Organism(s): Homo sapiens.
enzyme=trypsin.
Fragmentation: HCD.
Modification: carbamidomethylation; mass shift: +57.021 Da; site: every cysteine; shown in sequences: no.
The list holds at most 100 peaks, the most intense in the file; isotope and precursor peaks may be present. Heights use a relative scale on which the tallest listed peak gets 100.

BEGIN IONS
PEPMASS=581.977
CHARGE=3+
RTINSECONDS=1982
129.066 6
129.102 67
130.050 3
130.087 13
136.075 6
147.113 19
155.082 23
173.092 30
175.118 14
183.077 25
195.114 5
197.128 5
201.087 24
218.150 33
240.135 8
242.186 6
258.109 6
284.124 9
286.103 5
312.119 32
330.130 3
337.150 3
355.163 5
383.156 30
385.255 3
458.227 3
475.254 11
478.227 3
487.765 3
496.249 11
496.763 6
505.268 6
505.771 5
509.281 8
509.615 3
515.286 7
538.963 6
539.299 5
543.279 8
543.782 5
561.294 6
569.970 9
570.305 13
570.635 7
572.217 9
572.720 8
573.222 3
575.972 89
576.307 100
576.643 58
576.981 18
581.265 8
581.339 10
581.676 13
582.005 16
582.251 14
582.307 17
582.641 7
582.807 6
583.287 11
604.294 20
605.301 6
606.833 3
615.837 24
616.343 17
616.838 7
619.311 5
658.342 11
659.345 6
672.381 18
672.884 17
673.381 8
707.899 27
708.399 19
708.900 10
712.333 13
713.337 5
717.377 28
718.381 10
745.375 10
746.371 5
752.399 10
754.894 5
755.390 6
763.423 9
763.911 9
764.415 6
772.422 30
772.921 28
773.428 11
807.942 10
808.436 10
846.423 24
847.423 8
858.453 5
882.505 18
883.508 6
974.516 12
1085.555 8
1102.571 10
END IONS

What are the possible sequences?
EAEALKQKELEQEAK
Probability correct: 0.99
Could also be: none

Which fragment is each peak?
129.102 y1-H2O; 130.087 y1-NH3; 147.113 y1; 173.092 a2; 183.077 b2-H2O; 201.087 b2; 218.150 y2; 242.186 int LK; 258.109 int EQ; 312.119 b3-H2O; 330.130 b3; 383.156 b4-H2O; 385.255 int KQK; 458.227 y4-NH3; 475.254 y4; 487.765 y8^2; 505.268 b9-H2O^2; 505.771 b9-H2O^2 13C; 515.286 y13^3; 538.963 y14^3; 539.299 y14^3 13C; 543.279 y9-NH3^2; 543.782 y9-NH3^2 13C; 575.972 parent-H2O^3; 576.307 parent-H2O^3 13C; 576.643 parent-H2O^3 13C2; 576.981 parent-H2O^3 13C3; 604.294 y5; 605.301 y5 13C; 606.833 y10-H2O^2; 615.837 y10^2; 616.343 y10^2 13C; 672.381 y11^2; 672.884 y11^2 13C; 673.381 y11^2 13C2; 707.899 y12^2; 708.399 y12^2 13C; 708.900 y12^2 13C2; 717.377 y6; 718.381 y6 13C; 752.399 b7-H2O; 763.423 y13-H2O^2; 763.911 y13-NH3^2; 764.415 y13-NH3^2 13C; 772.422 y13^2; 772.921 y13^2 13C; 773.428 y13^2 13C2; 807.942 y14^2; 846.423 y7; 847.423 y7 13C; 974.516 y8; 1085.555 y9-NH3; 1102.571 y9